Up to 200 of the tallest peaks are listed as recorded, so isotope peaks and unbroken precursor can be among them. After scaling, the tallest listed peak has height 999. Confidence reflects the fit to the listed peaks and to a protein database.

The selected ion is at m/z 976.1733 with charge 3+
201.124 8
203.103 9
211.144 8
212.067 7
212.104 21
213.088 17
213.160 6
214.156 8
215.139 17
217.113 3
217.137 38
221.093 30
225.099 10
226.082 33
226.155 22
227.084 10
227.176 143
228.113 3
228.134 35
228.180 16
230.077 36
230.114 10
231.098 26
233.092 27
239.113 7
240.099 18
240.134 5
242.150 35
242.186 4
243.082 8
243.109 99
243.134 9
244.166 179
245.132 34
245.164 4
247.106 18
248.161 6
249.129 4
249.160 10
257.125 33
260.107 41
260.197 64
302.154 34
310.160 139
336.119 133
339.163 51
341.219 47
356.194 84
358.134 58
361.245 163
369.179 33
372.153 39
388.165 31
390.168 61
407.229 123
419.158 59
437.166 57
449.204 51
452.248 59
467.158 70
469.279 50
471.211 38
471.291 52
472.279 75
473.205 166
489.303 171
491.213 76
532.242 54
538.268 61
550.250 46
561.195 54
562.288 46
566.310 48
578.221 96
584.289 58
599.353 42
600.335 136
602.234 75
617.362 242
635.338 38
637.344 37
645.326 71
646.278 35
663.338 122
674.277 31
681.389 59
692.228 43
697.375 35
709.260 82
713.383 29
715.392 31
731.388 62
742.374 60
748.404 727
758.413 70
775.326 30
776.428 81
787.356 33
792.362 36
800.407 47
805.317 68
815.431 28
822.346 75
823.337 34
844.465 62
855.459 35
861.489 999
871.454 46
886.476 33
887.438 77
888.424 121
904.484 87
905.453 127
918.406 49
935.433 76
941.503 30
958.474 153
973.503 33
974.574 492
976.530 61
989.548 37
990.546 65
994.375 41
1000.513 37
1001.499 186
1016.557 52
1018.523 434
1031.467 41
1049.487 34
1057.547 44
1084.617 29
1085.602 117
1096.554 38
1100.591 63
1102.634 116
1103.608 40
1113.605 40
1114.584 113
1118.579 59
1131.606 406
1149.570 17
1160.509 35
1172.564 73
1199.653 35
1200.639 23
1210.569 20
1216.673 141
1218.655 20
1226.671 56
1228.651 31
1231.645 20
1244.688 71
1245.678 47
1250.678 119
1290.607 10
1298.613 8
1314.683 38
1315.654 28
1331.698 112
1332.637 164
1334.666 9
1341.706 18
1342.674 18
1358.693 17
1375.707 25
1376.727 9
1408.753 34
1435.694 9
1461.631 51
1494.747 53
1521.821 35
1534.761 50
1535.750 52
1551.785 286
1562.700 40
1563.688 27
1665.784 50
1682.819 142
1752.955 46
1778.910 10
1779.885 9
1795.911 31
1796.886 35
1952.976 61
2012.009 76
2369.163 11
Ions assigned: 861.489 y7 | 748.404 y6 | 1018.523 b8 | 1131.606 b9 | 1551.785 y13 | 617.362 y5 | 1001.499 b8-NH3 | 489.303 y4 | 361.245 y3 | 227.176 b2 | 1682.819 y14 | 1216.673 y10 | 600.335 y5-NH3 | 336.119 int(YD[Carbamidomethyl]) | 663.338 b5 | 1085.602 y9-NH3 | 1102.634 y9 | 1114.584 b9-NH3 | 1331.698 y11 | 243.109 int(QN) | 904.484 b7 | 356.194 int(LQN) | 776.428 b6 | 472.279 y4-NH3 | 645.326 b5-H2O | 1244.688 b10 | 758.413 b6-H2O | 467.158 int(MGYD) | 260.197 y2 | 844.465 y7-NH3 | 419.158 int(YD[Carbamidomethyl]T-H2O) | 358.134 int(DNQ) | 437.166 int(YD[Carbamidomethyl]T) | 1226.671 b10-H2O | 471.291 y4-H2O | 449.204 int(LYD[Carbamidomethyl]) | 469.279 int(LQNI) | 1534.761 y13-NH3 | 341.219 int(NIL) | 550.250 int(LYD[Carbamidomethyl]T) | 562.288 b4 | 599.353 y5-H2O | 260.107 int(MQ) | 1103.608 a9 | 1113.605 b9-H2O | 217.137 int(LM-CO) | 635.338 a5 | 1314.683 y11-NH3 | 1000.513 b8-H2O | 230.077 int(DN) | 228.134 int(NI) | 242.150 int(LQ) | 1199.653 y10-NH3 | 245.132 int(LM) | 302.154 int(LMG) | 257.125 int(QQ) | 886.476 b7-H2O | 1795.911 y15 | 388.165 int(MQQ) | 221.093 int(GY) | 1084.617 y9-H2O | 212.104 int(QT-H2O) | 215.139 int(TL) | 1358.693 b11-NH3 | 228.180 b2 isotope | 230.114 int(QT) | 214.156 int(LQ-CO) | 242.186 y2-H2O
Putative peptide: LLYD[Carbamidomethyl]TLQNILMGYDNQIIMQQTLK 0.75
Observed mass: 2925.498 Da

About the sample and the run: The sample was sourced from Sordaria macrospora. Experimental condition: material: mycelium; medium: Sordaria Westergaard's medium with 50 nM biotin and 40 mg/L arginine; time: 4 days growth; treatment: biotin boost 10 µM, 30 min; extract: biotin affinity purification (Strep-Tactin). Peptides were produced with trypsin as the protease. Tandem mass spectra were obtained on Q Exactive HF. Charge deconvolution was applied to those fragments whose charge was readable.